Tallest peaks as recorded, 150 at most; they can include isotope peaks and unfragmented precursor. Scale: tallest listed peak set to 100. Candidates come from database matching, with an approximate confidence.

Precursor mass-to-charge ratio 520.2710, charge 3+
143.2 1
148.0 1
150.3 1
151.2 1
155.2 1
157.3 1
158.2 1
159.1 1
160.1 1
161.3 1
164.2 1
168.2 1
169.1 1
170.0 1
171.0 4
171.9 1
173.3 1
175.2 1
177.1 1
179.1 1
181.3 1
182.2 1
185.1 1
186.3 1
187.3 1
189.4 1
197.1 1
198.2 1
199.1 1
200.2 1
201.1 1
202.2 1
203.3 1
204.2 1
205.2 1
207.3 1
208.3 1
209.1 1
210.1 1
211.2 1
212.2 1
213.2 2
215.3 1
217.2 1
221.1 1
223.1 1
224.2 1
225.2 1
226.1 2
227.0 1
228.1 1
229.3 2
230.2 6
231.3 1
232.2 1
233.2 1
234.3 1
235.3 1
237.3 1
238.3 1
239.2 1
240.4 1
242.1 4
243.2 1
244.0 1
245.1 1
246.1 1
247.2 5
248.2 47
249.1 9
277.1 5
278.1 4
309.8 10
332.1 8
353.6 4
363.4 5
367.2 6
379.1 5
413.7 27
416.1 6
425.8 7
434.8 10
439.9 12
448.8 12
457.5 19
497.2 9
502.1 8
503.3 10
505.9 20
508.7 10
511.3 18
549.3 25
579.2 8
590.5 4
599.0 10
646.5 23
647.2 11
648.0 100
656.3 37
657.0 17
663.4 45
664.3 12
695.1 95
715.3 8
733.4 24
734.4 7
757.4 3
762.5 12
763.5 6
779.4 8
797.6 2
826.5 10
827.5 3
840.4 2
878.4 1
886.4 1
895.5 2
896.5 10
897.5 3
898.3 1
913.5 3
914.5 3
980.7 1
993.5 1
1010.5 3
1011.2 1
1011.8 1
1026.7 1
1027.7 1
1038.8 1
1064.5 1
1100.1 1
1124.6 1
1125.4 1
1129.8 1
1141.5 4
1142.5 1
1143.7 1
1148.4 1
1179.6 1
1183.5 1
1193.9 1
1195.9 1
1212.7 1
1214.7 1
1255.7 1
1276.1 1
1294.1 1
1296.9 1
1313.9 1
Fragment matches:
y2	248.2
y4	549.3
y5	663.4
y5²⁺	332.1
y6	826.5
y6²⁺	413.7
y7	913.5
y7²⁺	457.5
y9	1141.5
y11²⁺	695.1
b2	171.0
b6	646.5
b7	733.4
b7²⁺	367.2
b8	896.5
b8²⁺	448.8
b9	1010.5
b9²⁺	505.9
b10²⁺	599.0
b11²⁺	656.3
y2-H2O	230.2
y7-H2O	895.5
b8-H2O²⁺	439.9
b9-NH3²⁺ or b9-H2O²⁺	497.2
y5 M+1	664.3
b7 M+1	734.4
y6 M+1	827.5
b8 M+1	897.5
y9 M+1	1142.5
Plausible peptides:
- GLDK[Label:2H(4)]EVSYNWDPK[Label:2H(4)] 99%
Molecular formula: C70H95[2H]8N17O23 | Calculated monoisotopic mass: 1557.7915 Da | Mass error: -0.2 ppm | Explained intensity: 59% | Backbone bonds with an ion: 8 of 12 | Protein: Insulin receptor substrate 4 (IRS4, O14654) | Taxon: Homo sapiens | Precursor neutral mass: 1557.791 Da | Residues whose order the peaks leave open: G1-L2, D3-K4, E5-V6, P12-K13

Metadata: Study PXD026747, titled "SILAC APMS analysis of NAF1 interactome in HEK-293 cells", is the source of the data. The origin of the sample is Homo sapiens. Experimental condition: strain: Flp-In T-REx 293; material: cells; time: 3 h induction. Peptides were generated by digestion with trypsin. Note that the instrument was LTQ Orbitrap Elite. Low-resolution MS/MS; allow 0.5 m/z on fragment masses.